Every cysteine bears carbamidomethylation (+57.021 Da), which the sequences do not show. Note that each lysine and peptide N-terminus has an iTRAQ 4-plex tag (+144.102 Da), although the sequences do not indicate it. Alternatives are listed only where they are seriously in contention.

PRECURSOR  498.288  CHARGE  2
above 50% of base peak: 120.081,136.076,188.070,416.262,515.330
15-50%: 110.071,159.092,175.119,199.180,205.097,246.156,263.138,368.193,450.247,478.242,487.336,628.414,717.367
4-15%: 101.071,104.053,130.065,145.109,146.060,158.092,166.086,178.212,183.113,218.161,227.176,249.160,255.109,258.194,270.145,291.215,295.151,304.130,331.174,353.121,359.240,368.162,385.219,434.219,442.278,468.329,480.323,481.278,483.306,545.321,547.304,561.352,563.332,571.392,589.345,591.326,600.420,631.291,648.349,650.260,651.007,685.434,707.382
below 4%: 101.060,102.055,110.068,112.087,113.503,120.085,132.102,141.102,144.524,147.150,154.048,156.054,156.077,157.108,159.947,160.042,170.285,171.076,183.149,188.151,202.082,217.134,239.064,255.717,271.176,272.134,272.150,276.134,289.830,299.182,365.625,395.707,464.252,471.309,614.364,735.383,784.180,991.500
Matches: {"TLGVLYW": "very likely"}
Theoretical neutral mass: 994.5610 Da | Matched intensity: 36% | Source protein: Acireductone dioxygenase (Adi1, Q99JT9) | Protein's organism: Mus musculus | Precursor neutral mass: 994.561 Da | Specificity: one end was not made by the enzyme | Residues whose order the peaks leave open: none
Peak annotations:
205.097	y1
368.162	y2
246.156	b1
359.240	b2
416.262	b3
515.330	b4
628.414	b5
218.161	a1
487.336	a4
600.420	a5
136.076	immonium Y
159.092	immonium W
145.109	cleaved tag

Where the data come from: The sample under study is from Mus musculus. Conditions of this sample: material: sperm; itraq mix: Cmtm4 knockout and wild type. Enzyme used for proteolysis: trypsin. Run on Q Exactive.